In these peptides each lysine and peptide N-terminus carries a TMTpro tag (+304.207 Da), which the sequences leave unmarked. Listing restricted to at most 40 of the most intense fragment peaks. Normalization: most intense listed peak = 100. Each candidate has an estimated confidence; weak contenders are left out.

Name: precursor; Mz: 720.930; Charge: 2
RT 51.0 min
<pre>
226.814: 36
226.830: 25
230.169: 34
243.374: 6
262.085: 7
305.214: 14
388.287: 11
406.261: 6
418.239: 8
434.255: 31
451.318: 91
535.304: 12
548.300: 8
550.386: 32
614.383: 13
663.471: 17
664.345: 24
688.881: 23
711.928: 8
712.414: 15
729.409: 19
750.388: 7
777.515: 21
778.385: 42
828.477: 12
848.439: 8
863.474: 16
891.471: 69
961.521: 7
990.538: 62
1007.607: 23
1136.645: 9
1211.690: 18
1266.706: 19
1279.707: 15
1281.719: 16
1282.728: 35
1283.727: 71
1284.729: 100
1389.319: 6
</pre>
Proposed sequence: ETENLVK
Confidence: 99%
Modifications: only the fixed ones; Formula: C51[13C]14H111N11[15N]4O20; Bonds covered: 6 of 6; Source protein: Isoprenyl transferase (uppS, Q6MGY4); Species: Bdellovibrio bacteriovorus
Fragment annotation:
* 451.32 = y1
* 550.39 = y2
* 663.47 = y3
* 777.52 = y4
* 1007.61 = y6
* 434.26 = b1
* 535.30 = b2
* 664.35 = b3
* 778.39 = b4
* 891.47 = b5
* 990.54 = b6
* 406.26 = a1
* 750.39 = a4
* 863.47 = a5
* 711.93 = precursor-H2O++
* 712.41 = precursor-NH3++
* 305.21 = whole tag

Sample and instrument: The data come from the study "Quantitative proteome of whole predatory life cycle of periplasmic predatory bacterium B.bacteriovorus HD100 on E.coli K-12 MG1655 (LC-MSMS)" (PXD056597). In terms of species, the sample is from Bdellovibrio bacteriovorus HD100. Recorded for this sample: strain: HD100 and K-12 MG1655; material: cell pellet; genotype: wild type; medium: Ca/HEPES buffer. The digesting enzyme was trypsin. What were the spectra measured on? Orbitrap Fusion Lumos.